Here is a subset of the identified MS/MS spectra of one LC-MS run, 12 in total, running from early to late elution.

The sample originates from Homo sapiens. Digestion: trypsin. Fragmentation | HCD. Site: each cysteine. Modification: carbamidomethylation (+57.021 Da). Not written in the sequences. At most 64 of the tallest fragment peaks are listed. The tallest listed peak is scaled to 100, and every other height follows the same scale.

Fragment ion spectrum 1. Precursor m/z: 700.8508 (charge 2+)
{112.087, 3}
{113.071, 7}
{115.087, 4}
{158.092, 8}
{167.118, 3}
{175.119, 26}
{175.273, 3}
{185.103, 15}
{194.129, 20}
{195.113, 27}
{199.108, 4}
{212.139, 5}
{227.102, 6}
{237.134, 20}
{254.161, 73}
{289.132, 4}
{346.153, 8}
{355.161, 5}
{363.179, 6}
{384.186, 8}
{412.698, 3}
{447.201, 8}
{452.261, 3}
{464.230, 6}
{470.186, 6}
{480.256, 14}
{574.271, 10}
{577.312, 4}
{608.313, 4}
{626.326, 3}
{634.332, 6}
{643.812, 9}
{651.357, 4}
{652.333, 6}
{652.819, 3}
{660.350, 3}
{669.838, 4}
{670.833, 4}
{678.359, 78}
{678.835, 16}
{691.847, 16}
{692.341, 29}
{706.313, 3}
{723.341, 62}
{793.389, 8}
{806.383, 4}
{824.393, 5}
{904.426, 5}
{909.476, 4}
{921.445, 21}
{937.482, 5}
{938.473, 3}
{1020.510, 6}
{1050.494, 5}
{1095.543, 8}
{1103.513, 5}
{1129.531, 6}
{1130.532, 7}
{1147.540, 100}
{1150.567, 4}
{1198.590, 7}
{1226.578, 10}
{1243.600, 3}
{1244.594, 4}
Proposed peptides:
#1 PRPEQDTLTGMR: near certain
Modified residues: none; Formula: C57H97N19O20S; Protein: Mesoderm induction early response protein 2 (MIER2, Q8N344); Residues: 387-398; Taxon: Homo sapiens
Fragment assignments: 112.087 = R-NH3 immonium, 158.092 = y1-NH3, 175.119 = y1, 199.108 = PE-CO internal, 227.102 = PE internal, 237.134 = b2-NH3, 254.161 = b2, 289.132 = y2-NH3, 346.153 = y3-NH3, 355.161 = PEQ internal, 363.179 = y3, 412.698 = b7++, 447.201 = y4-NH3, 452.261 = a4, 464.230 = y4, 470.186 = PEQD internal, 480.256 = b4, 574.271 = y10++, 577.312 = y5, 608.313 = b5, 643.812 = y11-NH3++, 652.333 = y11++, 660.350 = y6-H2O, 678.359 = y6, 691.847 = parent-H2O++, 692.341 = parent-NH3++, 706.313 = b6-NH3, 723.341 = b6, 793.389 = y7, 806.383 = b7-H2O, 824.393 = b7, 904.426 = y8-NH3, 909.476 = a8, 921.445 = y8, 937.482 = b8, 1020.510 = b9-H2O, 1050.494 = y9, 1095.543 = b10, 1129.531 = y10-H2O, 1130.532 = y10-H2O isotope, 1147.540 = y10, 1198.590 = a11, 1226.578 = b11

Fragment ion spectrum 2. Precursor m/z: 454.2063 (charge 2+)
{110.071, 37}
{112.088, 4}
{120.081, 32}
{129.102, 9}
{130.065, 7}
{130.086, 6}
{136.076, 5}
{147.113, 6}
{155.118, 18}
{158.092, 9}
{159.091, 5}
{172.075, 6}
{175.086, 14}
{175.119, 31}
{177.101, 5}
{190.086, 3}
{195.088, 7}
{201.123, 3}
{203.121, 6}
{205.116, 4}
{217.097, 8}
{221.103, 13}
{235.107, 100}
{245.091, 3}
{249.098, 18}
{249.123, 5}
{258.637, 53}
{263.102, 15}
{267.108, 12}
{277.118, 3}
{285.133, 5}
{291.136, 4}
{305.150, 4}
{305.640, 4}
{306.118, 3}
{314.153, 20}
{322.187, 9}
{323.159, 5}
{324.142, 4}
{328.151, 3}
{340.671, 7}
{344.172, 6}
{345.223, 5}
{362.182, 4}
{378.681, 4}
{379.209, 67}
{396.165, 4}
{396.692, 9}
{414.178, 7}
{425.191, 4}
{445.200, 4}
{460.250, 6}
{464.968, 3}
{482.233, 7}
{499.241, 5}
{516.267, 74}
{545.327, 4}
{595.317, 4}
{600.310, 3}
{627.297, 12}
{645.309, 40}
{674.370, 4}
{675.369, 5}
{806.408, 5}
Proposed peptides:
#1 N(+0.98)FEHGFR: near certain
Modified residues: deamidation on N1; Formula: C41H54N12O12; Protein: Mesoderm induction early response protein 2 (MIER2, Q8N344); Residues: 309-315; Taxon: Homo sapiens
Fragment assignments: 110.071 = H immonium, 112.088 = R-NH3 immonium, 120.081 = F immonium, 158.092 = y1-NH3, 175.119 = y1, 195.088 = HG internal, 235.107 = a2, 245.091 = b2-H2O, 249.098 = EH-H2O internal, 249.123 = FE-CO internal, 258.637 = y4++, 263.102 = b2, 267.108 = EH internal, 277.118 = FE internal, 314.153 = y5-H2O++, 322.187 = y2, 323.159 = y5++, 362.182 = y3-NH3, 379.209 = y3, 396.165 = FEH-H2O internal, 396.692 = y6++, 414.178 = FEH internal, 445.200 = parent-H2O++, 499.241 = y4-NH3, 516.267 = y4, 627.297 = y5-H2O, 645.309 = y5

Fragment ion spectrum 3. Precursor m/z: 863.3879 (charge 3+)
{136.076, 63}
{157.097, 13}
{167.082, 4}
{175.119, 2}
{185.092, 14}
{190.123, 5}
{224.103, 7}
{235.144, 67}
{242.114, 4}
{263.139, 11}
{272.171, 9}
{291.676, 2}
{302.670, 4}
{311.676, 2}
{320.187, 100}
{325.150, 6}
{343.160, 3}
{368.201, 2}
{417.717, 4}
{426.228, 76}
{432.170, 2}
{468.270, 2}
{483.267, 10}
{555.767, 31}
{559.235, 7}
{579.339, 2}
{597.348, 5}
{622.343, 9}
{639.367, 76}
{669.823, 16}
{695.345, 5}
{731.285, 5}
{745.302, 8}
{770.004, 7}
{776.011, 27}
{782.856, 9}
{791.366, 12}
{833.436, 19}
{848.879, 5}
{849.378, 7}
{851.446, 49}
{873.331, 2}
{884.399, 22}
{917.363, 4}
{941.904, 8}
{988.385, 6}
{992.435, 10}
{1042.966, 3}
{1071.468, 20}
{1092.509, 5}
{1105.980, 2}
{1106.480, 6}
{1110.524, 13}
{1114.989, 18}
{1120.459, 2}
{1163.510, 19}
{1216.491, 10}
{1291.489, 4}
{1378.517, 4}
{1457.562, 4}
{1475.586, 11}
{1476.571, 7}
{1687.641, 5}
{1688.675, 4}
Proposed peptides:
#1 YVPSGTTDADQDLDGSDPDGPGRPR: near certain
Modified residues: none; Formula: C106H162N32O44; Protein: Mesoderm induction early response protein 2 (MIER2, Q8N344); Residues: 364-388; Taxon: Homo sapiens
Fragment assignments: 136.076 = Y immonium, 157.097 = PS-CO internal, 167.082 = PS-H2O internal, 175.119 = y1, 185.092 = PS internal, 224.103 = PSG-H2O internal, 235.144 = a2, 242.114 = PSG internal, 263.139 = b2, 272.171 = y2, 291.676 = y5++, 311.676 = y6-NH3++, 320.187 = y6++, 343.160 = PSGT internal, 368.201 = GPGR internal, 417.717 = y8-NH3++, 426.228 = y8++, 468.270 = y4-NH3, 555.767 = y11++, 559.235 = PSGTTD internal, 622.343 = y6-NH3, 639.367 = y6, 669.823 = y13++, 776.011 = y23+++, 782.856 = y15-NH3++, 791.366 = y15++, 833.436 = y8-H2O, 848.879 = y16++, 849.378 = y16++ isotope, 851.446 = y8, 884.399 = y17++, 941.904 = y18++, 992.435 = y19++, 1042.966 = y20++, 1071.468 = y21++, 1092.509 = y11-H2O, 1105.980 = y22-H2O++, 1106.480 = y22-NH3++, 1110.524 = y11, 1114.989 = y22++, 1163.510 = y23++

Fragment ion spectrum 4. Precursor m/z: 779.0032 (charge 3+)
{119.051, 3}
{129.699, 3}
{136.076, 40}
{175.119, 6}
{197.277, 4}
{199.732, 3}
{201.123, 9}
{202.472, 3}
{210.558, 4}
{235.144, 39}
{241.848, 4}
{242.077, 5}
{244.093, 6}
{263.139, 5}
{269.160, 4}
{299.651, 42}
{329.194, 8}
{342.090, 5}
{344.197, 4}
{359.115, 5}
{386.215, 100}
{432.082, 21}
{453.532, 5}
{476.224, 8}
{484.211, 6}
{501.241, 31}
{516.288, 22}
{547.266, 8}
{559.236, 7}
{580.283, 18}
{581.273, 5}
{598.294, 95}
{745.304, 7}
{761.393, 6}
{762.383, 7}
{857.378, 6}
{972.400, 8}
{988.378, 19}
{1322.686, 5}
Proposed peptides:
#1 YVPSGTTDADQDLDGSDPDGPGR: very likely
Modified residues: none; Formula: C95H143N27O42; Protein: Mesoderm induction early response protein 2 (MIER2, Q8N344); Residues: 364-386; Taxon: Homo sapiens
Fragment assignments: 136.076 = Y immonium, 175.119 = y1, 235.144 = a2, 244.093 = DQ internal, 263.139 = b2, 299.651 = y6++, 329.194 = y3, 386.215 = y4, 484.211 = y5-NH3, 501.241 = y5, 559.236 = PSGTTD internal, 580.283 = y6-H2O, 581.273 = y6-NH3, 598.294 = y6, 857.378 = y9, 972.400 = y10

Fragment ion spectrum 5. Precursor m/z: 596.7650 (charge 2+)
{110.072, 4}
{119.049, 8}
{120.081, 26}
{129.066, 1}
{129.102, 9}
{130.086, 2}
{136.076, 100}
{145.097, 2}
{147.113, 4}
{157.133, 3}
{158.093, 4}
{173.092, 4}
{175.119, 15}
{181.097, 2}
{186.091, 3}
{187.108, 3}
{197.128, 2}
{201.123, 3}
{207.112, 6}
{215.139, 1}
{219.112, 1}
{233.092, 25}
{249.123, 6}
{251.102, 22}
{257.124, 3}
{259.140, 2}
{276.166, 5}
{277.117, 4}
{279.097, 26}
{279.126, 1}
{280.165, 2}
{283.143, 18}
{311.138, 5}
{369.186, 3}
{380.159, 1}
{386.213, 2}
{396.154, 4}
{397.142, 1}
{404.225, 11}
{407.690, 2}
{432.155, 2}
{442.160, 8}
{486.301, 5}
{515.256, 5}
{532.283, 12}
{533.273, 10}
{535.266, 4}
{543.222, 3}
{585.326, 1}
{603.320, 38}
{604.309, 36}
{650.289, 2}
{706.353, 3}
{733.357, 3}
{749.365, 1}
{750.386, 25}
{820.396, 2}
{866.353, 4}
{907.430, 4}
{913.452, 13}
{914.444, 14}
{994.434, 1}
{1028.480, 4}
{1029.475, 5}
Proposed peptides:
#1 YDYFAQQTR isolated at M+1: very likely
Modified residues: none; Formula: C54H74N14O17
Fragment assignments: 120.081 = F immonium, 136.076 = Y immonium, 158.093 = y1-NH3, 175.119 = y1, 219.112 = FA internal, 251.102 = a2, 257.124 = QQ internal, 259.140 = y2-NH3, 276.166 = y2, 279.097 = b2, 283.143 = YF-CO internal, 311.138 = YF internal, 386.213 = y3-H2O, 404.225 = y3, 442.160 = b3, 515.256 = y4-NH3, 532.283 = y4, 603.320 = y5, 733.357 = y6-NH3, 750.386 = y6, 913.452 = y7, 1028.480 = y8, 1029.475 = y8 isotope

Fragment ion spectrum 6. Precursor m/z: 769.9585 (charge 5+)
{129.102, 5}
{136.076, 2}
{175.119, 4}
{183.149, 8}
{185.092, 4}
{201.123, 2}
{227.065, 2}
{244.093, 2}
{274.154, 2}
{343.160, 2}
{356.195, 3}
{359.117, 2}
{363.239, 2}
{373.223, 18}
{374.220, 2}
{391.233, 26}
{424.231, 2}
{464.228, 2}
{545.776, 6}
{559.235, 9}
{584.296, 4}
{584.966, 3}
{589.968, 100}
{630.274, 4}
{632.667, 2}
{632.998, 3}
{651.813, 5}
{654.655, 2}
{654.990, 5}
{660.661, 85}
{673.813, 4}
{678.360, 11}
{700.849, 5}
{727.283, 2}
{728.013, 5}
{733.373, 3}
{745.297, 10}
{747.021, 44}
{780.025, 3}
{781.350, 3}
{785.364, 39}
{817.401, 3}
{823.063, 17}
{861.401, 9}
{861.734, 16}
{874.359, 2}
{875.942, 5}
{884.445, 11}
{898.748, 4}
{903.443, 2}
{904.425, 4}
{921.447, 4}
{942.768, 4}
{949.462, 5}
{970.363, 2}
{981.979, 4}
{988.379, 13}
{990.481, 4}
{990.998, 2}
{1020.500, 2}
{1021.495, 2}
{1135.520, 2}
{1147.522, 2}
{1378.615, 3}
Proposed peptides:
#1 KYVPSGTTDADQDLDGSDPDGPGRPRPEQDTLTGMR isolated at M+1: very likely
Modified residues: none; Formula: C158H250N48O62S; Protein: Mesoderm induction early response protein 2 (MIER2, Q8N344); Residues: 363-398; Taxon: Homo sapiens
Fragment assignments: 136.076 = Y immonium, 175.119 = y1, 185.092 = PS internal, 244.093 = DQ internal, 274.154 = b2-H2O, 343.160 = PSGT internal, 359.117 = DQD internal, 363.239 = a3, 373.223 = b3-H2O, 391.233 = b3, 464.228 = y4, 559.235 = PSGTTD internal, 589.968 = y16+++, 660.661 = y18+++, 678.360 = y6, 700.849 = y12++, 728.013 = y20+++, 747.021 = y21+++, 785.364 = y22+++, 817.401 = b8-NH3, 823.063 = y23+++, 861.401 = y24+++, 861.734 = y24+++ isotope, 875.942 = y16-NH3++, 884.445 = y16++, 904.425 = y8-NH3, 921.447 = y8, 949.462 = b9, 981.979 = y18-NH3++, 990.481 = y18++, 1020.500 = b10, 1021.495 = b10 isotope, 1135.520 = b11, 1378.615 = b13

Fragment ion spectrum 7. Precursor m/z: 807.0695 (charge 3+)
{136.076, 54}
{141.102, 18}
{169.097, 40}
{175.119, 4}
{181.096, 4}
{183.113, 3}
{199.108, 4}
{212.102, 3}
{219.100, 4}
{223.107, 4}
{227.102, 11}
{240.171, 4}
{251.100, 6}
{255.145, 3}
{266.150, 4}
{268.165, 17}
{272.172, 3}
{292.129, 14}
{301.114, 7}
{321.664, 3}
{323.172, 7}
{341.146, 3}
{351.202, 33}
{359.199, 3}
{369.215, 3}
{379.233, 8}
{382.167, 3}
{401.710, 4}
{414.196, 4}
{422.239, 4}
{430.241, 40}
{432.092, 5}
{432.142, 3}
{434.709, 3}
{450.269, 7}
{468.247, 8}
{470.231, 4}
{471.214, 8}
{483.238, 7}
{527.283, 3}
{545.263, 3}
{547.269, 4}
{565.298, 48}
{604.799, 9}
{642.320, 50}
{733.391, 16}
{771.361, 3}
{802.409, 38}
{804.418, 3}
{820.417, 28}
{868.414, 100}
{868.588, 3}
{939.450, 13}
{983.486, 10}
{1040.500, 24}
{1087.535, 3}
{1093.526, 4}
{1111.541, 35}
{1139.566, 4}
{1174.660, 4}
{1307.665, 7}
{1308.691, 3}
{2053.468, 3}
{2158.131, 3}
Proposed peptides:
#1 PPALADPASYQPAVTAPEPDASPR isolated at M+1: very likely
Modified residues: none; Formula: C107H164N28O36; Protein: Mesoderm induction early response protein 2 (MIER2, Q8N344); Residues: 446-469; Taxon: Homo sapiens
Fragment assignments: 136.076 = Y immonium, 141.102 = PA-CO internal, 169.097 = PA internal, 175.119 = y1, 199.108 = PE-CO internal, 227.102 = PE internal, 255.145 = y2-NH3, 266.150 = b3, 268.165 = PAV internal, 272.172 = y2, 292.129 = YQ internal, 321.664 = y6++, 359.199 = y3, 369.215 = PAVT internal, 379.233 = b4, 430.241 = y4, 434.709 = y8++, 450.269 = b5, 468.247 = PALAD internal, 470.231 = y9++, 545.263 = y5, 565.298 = b6, 642.320 = y6, 733.391 = b8, 771.361 = y7, 802.409 = b9-H2O, 820.417 = b9, 868.414 = y8, 939.450 = y9, 983.486 = b10, 1040.500 = y10, 1093.526 = b11-H2O, 1111.541 = b11, 1139.566 = y11, 1307.665 = y13

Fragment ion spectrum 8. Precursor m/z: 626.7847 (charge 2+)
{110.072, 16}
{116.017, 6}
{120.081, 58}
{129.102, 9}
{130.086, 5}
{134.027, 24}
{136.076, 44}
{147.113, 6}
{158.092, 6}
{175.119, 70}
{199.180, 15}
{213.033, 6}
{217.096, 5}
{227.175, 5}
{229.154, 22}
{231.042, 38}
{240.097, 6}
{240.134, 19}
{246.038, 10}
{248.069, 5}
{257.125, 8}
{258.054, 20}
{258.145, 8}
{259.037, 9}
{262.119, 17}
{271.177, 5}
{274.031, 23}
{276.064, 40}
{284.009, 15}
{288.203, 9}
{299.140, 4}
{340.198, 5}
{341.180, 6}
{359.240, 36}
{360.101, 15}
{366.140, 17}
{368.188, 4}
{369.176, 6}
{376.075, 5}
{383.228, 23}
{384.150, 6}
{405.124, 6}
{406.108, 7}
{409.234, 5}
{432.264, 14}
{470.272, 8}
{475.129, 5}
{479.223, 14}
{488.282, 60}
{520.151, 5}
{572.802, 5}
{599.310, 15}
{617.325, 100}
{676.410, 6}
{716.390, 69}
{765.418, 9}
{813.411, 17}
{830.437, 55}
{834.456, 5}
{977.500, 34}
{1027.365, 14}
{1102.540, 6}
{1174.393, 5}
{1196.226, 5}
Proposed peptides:
#1 CN(+0.98)FNVEEALR: near certain
Modified residues: deamidation on N2; Formula: C52H81N15O19S; Protein: Mesoderm induction early response protein 2 (MIER2, Q8N344); Residues: 277-286; Taxon: Homo sapiens
Fragment assignments: 120.081 = F immonium, 158.092 = y1-NH3, 175.119 = y1, 248.069 = a2, 258.054 = b2-H2O, 259.037 = b2-NH3, 262.119 = FN internal, 271.177 = y2-NH3, 276.064 = b2, 288.203 = y2, 359.240 = y3, 405.124 = b3-H2O, 406.108 = b3-NH3, 470.272 = y4-H2O, 488.282 = y4, 520.151 = b4-NH3, 599.310 = y5-H2O, 617.325 = y5, 716.390 = y6, 813.411 = y7-NH3, 830.437 = y7, 977.500 = y8

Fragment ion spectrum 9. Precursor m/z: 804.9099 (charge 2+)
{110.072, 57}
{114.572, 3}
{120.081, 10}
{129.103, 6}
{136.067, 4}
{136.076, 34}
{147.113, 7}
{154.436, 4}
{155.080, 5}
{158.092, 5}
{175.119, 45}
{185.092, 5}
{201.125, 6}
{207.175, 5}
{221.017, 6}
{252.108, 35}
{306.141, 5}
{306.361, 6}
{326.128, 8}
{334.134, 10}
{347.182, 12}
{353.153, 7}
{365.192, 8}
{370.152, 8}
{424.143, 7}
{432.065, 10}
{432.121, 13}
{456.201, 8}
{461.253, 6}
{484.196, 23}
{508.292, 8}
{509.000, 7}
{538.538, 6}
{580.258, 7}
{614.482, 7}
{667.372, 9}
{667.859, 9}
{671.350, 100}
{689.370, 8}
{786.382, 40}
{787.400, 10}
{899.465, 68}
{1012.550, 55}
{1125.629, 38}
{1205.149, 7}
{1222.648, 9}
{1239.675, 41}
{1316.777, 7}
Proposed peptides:
#1 MTHNLLLN(+0.98)YGLYR: near certain
Modified residues: deamidation on N8; Formula: C73H113N19O20S
Fragment assignments: 110.072 = H immonium, 136.076 = Y immonium, 158.092 = y1-NH3, 175.119 = y1, 252.108 = HN internal, 365.192 = HNL internal, 370.152 = b3, 456.201 = a4, 484.196 = b4, 508.292 = y4, 580.258 = b5-NH3, 671.350 = y5, 786.382 = y6, 899.465 = y7, 1012.550 = y8, 1125.629 = y9, 1222.648 = y10-NH3, 1239.675 = y10

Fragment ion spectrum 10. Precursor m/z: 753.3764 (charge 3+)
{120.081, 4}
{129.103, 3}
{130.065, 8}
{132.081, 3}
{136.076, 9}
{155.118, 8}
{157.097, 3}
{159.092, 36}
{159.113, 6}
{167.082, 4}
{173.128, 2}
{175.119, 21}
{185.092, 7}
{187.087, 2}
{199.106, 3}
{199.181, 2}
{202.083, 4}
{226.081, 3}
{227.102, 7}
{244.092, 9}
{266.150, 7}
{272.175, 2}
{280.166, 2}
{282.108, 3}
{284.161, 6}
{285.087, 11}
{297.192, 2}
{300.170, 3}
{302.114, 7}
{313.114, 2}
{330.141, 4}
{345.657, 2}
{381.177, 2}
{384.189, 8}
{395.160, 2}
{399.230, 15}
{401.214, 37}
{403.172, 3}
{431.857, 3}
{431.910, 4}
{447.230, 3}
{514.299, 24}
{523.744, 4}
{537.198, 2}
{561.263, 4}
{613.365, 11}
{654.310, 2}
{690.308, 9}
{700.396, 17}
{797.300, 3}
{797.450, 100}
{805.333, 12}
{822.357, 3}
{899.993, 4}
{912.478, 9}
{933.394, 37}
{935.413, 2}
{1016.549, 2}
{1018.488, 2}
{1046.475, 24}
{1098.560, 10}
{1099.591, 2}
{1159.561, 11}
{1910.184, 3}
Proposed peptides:
#1 (+42.01)-IYENEDQLLWDPSVLPER: very likely
Modified residues: acetylation on the N-terminus; Formula: C102H152N24O34; Protein: Mesoderm induction early response protein 2 (MIER2, Q8N344); Residues: 219-236; Taxon: Homo sapiens
Fragment assignments: 136.076 = Y immonium, 157.097 = PS-CO internal, 159.092 = W immonium, 167.082 = PS-H2O internal, 175.119 = y1, 185.092 = PS internal, 199.106 = PE-CO internal, 226.081 = EN-H2O internal, 227.102 = PE internal, 244.092 = EN internal, 266.150 = PSV-H2O internal, 272.175 = LW-CO internal, 284.161 = PSV internal, 300.170 = LW internal, 302.114 = WD internal, 384.189 = y3-NH3, 399.230 = y7++, 401.214 = y3, 514.299 = y4, 613.365 = y5, 700.396 = y6, 797.450 = y7, 912.478 = y8, 1098.560 = y9

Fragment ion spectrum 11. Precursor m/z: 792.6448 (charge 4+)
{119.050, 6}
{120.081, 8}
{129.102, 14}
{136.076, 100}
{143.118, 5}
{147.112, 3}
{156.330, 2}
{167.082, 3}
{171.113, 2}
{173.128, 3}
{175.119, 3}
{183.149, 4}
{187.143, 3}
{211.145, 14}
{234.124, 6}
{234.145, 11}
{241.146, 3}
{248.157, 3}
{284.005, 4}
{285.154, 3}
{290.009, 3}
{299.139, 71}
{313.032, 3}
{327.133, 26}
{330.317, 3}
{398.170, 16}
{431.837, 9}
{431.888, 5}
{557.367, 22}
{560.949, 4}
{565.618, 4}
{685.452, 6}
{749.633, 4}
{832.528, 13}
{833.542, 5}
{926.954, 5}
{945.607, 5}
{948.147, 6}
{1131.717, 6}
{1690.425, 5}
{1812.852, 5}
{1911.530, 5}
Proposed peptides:
#1 YYAVNFPMRDGIDDESYGQIFKPIISK isolated at M+1: very likely
Modified residues: none; Formula: C146H216N34O43S; Protein: Histone deacetylase 2 (HDAC2, Q92769); Residues: 222-248; Taxon: Homo sapiens
Fragment assignments: 120.081 = F immonium, 129.102 = y1-H2O, 136.076 = Y immonium, 143.118 = AV-CO internal, 147.112 = y1, 171.113 = AV internal, 183.149 = PI-CO internal, 211.145 = PI internal, 234.145 = y2, 285.154 = AVN internal, 299.139 = a2, 327.133 = b2, 398.170 = b3, 557.367 = y5, 685.452 = y6, 832.528 = y7, 945.607 = y8

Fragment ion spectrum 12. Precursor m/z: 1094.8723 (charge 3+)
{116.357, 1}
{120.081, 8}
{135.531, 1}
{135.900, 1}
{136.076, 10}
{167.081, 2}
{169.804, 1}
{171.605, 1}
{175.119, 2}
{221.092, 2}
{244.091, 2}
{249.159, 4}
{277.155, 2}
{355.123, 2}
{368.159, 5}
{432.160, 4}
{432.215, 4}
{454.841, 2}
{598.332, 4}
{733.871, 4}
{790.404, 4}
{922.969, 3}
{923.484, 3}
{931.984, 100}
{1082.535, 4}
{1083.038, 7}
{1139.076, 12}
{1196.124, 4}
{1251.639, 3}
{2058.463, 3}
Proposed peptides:
#1 IYENEDQLLWDPSVLPEREVEEFLYR isolated at M+1: very likely
Modified residues: none; Formula: C150H221N35O48; Protein: Mesoderm induction early response protein 2 (MIER2, Q8N344); Residues: 219-244; Taxon: Homo sapiens
Fragment assignments: 120.081 = F immonium, 136.076 = Y immonium, 175.119 = y1, 244.091 = EN internal, 249.159 = a2, 277.155 = b2, 598.332 = y4, 733.871 = y11++, 790.404 = y12++, 922.969 = y15-H2O++, 923.484 = y15-NH3++, 931.984 = y15++, 1082.535 = y17++, 1083.038 = y17++ isotope, 1139.076 = y18++